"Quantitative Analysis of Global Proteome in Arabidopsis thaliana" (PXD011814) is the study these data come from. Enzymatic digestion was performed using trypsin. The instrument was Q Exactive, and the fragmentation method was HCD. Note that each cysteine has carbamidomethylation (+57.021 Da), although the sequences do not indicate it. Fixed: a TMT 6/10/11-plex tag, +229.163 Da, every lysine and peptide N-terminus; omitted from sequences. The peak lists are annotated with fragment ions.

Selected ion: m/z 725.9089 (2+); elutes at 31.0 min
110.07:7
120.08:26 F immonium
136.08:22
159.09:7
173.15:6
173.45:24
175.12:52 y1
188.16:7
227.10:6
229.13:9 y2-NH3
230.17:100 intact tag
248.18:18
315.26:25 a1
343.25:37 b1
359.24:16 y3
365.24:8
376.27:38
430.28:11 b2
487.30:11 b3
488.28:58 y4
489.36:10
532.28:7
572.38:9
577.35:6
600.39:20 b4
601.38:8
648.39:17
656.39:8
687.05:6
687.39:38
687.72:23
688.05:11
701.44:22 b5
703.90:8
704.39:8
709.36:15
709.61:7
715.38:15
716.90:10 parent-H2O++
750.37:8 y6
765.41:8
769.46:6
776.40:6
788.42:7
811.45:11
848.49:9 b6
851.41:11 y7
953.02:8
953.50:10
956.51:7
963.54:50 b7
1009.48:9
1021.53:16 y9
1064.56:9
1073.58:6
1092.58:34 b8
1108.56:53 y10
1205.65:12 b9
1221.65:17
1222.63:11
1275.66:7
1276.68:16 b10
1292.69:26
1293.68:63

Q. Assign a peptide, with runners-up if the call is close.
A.
1. ISGLTFDELAR 99%

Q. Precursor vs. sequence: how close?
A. Calculated m/z: 725.9088; error: +0.1 ppm.

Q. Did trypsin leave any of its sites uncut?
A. None present.

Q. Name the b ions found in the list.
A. b1, b2, b3, b4, b5, b6, b7, b8, b9 and b10.

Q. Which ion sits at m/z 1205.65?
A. That peak, m/z 1205.65, is b9: the first 9 residues (ISGLTFDEL), charge 1+.